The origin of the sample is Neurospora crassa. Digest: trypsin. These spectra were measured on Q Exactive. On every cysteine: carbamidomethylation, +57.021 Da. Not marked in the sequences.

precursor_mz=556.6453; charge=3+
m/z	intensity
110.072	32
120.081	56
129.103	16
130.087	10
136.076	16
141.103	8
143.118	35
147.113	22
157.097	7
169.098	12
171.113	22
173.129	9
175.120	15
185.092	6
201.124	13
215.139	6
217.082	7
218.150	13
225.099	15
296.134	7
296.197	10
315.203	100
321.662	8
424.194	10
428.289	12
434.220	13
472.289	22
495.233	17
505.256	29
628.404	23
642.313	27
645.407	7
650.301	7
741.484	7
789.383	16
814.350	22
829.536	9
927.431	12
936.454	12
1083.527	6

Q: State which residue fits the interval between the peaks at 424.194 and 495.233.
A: The spacing of 71.039 matches alanine (A), whose residue mass is 71.037.

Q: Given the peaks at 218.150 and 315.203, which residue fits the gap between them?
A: Difference 97.053, in line with proline (P) (residue mass 97.053).

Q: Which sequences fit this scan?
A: SHAQAFDGLLSLIPAK - near certain

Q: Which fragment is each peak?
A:
- 110.072: H immonium
- 120.081: F immonium
- 129.103: y1-H2O
- 130.087: y1-NH3
- 141.103: int(PA-CO)
- 143.118: int(GL-CO)
- 147.113: y1
- 169.098: int(PA)
- 171.113: int(GL)
- 201.124: y2-NH3
- 218.150: y2
- 225.099: b2
- 296.134: b3
- 315.203: y3
- 424.194: b4
- 428.289: y4
- 495.233: b5
- 628.404: y6
- 741.484: y7
- 814.350: b8
- 927.431: b9

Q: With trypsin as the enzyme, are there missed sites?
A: Missed cleavages: none.